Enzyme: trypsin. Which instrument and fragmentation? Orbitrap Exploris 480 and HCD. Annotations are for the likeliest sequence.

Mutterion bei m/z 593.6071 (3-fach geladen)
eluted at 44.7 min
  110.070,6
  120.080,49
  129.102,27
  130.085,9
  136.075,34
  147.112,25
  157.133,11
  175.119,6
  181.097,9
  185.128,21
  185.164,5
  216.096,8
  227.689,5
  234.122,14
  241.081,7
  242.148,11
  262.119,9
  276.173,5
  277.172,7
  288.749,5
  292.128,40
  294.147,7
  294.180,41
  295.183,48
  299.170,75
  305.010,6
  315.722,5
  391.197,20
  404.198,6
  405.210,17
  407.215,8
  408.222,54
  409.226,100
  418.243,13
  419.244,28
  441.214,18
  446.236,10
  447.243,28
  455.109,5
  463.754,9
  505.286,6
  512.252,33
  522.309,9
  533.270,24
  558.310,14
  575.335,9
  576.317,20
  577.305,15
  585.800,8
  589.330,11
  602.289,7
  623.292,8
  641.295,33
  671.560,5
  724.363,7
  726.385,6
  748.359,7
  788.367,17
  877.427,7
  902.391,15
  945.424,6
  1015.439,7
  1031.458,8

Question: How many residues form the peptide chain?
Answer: Peptide length = 14 residues.

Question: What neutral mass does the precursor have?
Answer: Using (m/z − 1.00728) × 3, the mass is 1777.799 Da.

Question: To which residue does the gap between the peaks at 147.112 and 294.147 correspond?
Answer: It works out to 147.035, which fits methionine (M) with oxidation (residue mass 147.035).

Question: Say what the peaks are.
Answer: 147.112 y1, 294.147 y2, 441.214 y3, 512.252 y4, 641.295 y5, 788.367 y6, 292.128 b2, 405.210 b3, 533.270 b4, 748.359 b6, 129.102 y1-H2O, 130.085 y1-NH3, 724.363 y6-CH4SO, 602.289 b5-H2O, 120.080 immonium F, 136.075 immonium Y

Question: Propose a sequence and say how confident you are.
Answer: YQLQSQENFEAFM(ox)K (prob. 0.99)

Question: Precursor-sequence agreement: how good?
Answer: With a calculated m/z of 593.6067, the error comes to +0.7 ppm.

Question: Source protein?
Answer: Fatty acid-binding protein, liver (FABP1, P07148), residues 7 to 20.

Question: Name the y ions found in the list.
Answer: y1, y2, y3, y4, y5 and y6.